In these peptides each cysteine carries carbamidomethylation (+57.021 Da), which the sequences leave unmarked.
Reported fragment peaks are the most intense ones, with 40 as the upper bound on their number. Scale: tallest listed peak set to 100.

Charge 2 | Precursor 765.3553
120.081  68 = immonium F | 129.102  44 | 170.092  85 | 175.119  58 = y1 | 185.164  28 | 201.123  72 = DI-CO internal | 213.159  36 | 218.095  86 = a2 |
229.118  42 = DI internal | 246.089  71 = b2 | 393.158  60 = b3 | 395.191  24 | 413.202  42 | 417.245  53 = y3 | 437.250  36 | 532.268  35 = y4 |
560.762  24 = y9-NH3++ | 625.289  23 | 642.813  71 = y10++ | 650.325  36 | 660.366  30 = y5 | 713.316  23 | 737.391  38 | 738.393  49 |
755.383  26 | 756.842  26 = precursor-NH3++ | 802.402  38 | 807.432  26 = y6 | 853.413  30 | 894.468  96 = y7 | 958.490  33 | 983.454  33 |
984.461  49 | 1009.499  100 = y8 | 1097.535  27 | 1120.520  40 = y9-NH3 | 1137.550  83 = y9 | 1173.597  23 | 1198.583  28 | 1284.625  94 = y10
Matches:
1) NMFQDSFKDIER [0.99]
Molecular formula: C66H100N18O22S
Precursor error: -1.3 ppm
Backbone bonds with an ion: 9 of 11

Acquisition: Biological source: Bacillus atrophaeus ATCC 9372. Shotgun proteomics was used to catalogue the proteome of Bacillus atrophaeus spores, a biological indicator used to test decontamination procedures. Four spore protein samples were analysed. Digest: trypsin. Instrument | Q Exactive HF.